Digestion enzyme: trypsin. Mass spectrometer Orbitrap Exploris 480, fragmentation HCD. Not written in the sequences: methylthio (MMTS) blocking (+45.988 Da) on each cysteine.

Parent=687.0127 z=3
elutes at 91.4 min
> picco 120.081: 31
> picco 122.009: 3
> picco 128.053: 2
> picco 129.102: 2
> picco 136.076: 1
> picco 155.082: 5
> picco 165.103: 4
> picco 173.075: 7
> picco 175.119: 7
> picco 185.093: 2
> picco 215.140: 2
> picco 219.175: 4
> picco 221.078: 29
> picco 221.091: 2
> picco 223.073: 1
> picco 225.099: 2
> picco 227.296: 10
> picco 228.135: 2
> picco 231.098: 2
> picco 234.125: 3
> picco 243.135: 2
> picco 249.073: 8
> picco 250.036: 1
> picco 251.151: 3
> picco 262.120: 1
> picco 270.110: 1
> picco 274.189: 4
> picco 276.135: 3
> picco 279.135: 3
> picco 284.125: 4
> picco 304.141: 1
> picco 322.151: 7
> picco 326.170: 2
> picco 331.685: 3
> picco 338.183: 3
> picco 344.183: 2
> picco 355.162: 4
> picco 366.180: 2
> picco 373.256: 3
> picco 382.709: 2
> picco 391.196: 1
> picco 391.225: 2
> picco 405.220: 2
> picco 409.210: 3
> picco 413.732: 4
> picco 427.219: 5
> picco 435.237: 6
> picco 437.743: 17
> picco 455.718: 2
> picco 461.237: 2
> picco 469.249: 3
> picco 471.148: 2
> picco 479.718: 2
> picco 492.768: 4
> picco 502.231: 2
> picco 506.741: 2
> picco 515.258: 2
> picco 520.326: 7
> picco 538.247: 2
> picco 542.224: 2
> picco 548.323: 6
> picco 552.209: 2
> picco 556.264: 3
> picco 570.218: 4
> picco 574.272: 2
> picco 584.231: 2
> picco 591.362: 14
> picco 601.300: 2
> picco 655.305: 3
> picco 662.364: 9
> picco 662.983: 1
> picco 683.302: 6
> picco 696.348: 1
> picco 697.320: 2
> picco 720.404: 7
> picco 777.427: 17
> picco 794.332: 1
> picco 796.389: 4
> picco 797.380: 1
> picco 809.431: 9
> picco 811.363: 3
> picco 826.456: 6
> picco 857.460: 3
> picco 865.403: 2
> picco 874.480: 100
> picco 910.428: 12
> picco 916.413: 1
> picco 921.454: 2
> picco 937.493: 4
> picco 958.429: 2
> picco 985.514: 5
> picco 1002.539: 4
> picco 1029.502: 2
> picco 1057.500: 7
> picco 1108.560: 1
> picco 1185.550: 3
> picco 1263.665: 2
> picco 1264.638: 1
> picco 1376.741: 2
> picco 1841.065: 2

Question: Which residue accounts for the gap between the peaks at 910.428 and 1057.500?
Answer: With a residue mass of 147.068, phenylalanine (F) matches the gap of 147.072.

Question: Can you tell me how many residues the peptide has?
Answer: The peptide has 18 residues.

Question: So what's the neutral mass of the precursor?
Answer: From (m/z − 1.00728) × 3 we get 2058.016 Da.

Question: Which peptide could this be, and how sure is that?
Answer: VCPSHILNFQPGEAFVVR
Conf.: 0.99
Close rivals: none found

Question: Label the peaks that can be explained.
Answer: y8 = 874.48, Imm-F = 120.08, a2 = 221.08, y7 = 777.43, y8 2+ = 437.74, y5 = 591.36, b8 = 910.43, PSHILN internal = 662.36, b2 = 249.07, y4 = 520.33, b9 = 1057.50, y6 = 720.40, y1 = 175.12, PSH internal = 322.15, PSHI internal = 435.24, b6 = 683.30, PSHIL internal = 548.32, y9-NH3 = 985.51, PG internal = 155.08, PGE internal = 284.13, b5 = 570.22, y2 = 274.19, PGEA internal = 355.16, b7 = 796.39, y9 = 1002.54, y9-H2O 2+ = 492.77, FQ internal = 276.14, NF-CO internal = 234.13, b10 = 1185.55, a6 = 655.31, y3 = 373.26, SHI internal = 338.18, HI internal = 251.15, y15 2+ = 857.46, PGEAFV internal = 601.30, PGEAF internal = 502.23, a5 = 542.22, y12 = 1376.74, b8 2+ = 455.72, SH internal = 225.10, CPSH internal = 471.15, a9 = 1029.50, LN internal = 228.14, PS internal = 185.09, b5-H2O = 552.21, PSH-H2O internal = 304.14, NF internal = 262.12

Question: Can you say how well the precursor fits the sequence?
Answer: The computed m/z is 687.0133; the error is therefore -0.8 ppm.

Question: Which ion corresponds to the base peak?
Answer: m/z 874.480 = y8; the last 8 residues (PGEAFVVR), charge 1+.